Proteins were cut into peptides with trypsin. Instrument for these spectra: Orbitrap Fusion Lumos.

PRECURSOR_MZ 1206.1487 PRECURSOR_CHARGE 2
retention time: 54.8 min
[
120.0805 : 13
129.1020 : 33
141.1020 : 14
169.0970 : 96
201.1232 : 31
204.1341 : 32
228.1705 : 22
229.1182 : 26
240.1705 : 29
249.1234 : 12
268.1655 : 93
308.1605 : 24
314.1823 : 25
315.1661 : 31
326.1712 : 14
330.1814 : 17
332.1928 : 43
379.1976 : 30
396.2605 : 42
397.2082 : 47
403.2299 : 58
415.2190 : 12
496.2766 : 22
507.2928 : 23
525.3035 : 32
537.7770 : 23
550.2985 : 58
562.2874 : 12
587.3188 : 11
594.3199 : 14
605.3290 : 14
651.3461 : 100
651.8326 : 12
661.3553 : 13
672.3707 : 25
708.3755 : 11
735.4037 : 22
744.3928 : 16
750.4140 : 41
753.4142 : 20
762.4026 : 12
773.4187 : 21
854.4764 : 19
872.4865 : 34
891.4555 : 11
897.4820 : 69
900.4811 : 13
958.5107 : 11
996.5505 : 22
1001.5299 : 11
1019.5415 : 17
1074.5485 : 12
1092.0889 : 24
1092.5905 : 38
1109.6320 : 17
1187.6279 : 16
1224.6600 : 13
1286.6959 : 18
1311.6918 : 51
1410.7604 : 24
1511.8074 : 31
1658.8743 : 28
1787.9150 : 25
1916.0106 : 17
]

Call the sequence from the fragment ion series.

Since the precursor at m/z 1206.1487 has charge 2+, its neutral mass is 2410.283 Da.

y ions: C-terminus first, starting mass water plus a proton (19.018):
y2 204.1341: +185.1163 = maybe G + K; order not shown
y3 332.1928: +128.0587 = Q
y4 403.2299: +71.0371 = A
y5 550.2985: +147.0686 = F
y6 651.3461: +101.0476 = T
y7 750.4140: +99.0679 = V
y8 897.4820: +147.0680 = F
y9 996.5505: +99.0685 = V
y10 1109.6320: +113.0815 = L/I
y11 1224.6600: +115.0280 = D
y12 1311.6918: +87.0318 = S
y13 1410.7604: +99.0686 = V
y14 1511.8074: +101.0470 = T
y15 1658.8743: +147.0669 = F
y16 1787.9150: +129.0407 = E
y17 1916.0106: +128.0956 = K
Step from the final y ion to the whole peptide (MH+): 495.28 = a gap, left open

b ladder (N-terminus first), start = proton (1.007):
b2 229.1182: +228.1109 = maybe D + L/I, or E + V, or M + P; order not shown
b3 326.1712: +97.0530 = P
b4 397.2082: +71.0370 = A
b5 496.2766: +99.0684 = V
b7 753.4142: +257.1376 = maybe E + K, or R + T; order not shown
b8 900.4811: +147.0669 = F
b9 1001.5299: +101.0488 = T
b(n) 1187.6279: +186.0980 = maybe W, or S + V; order not shown

Putting the steps together: [228.1109]PAVKEFTVSDLVFVTFAQ[185.1163]. This is not a full sequence. Leu and Ile weigh the same, so both are written L.

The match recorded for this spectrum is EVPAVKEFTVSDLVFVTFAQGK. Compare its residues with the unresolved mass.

228.1109: EV, 228.111 by calculation
185.1163: GK, 185.116 by calculation
Its calculated mass is 2410.278 Da, and the precursor gives 2410.283.

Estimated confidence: high
Peak identities: 120.0805: imm F, 129.1020: y1-H2O, 141.1020: internal PA-CO, 169.0970: internal PA, 201.1232: a2, 204.1341: y2, 228.1705: internal VK, 229.1182: b2, 249.1234: internal FT, 268.1655: internal VPA, 308.1605: b3-H2O, 314.1823: y3-H2O, 315.1661: y3-NH3, 326.1712: b3, 332.1928: y3, 379.1976: b4-H2O, 396.2605: internal PAVK, 397.2082: b4, 403.2299: y4, 415.2190: internal VSDL, 496.2766: b5, 525.3035: internal PAVKE, 550.2985: y5, 594.3199: b11^2, 651.3461: y6, 651.8326: b12^2, 672.3707: internal PAVKEF, 708.3755: b13^2, 735.4037: b7-H2O, 750.4140: y7, 753.4142: b7, 872.4865: a8, 897.4820: y8, 900.4811: b8, 958.5107: y17^2, 996.5505: y9, 1001.5299: b9, 1092.0889: y20^2, 1092.5905: y20^2 isotope, 1109.6320: y10, 1187.6279: b11, 1224.6600: y11, 1311.6918: y12, 1410.7604: y13, 1511.8074: y14, 1658.8743: y15, 1787.9150: y16, 1916.0106: y17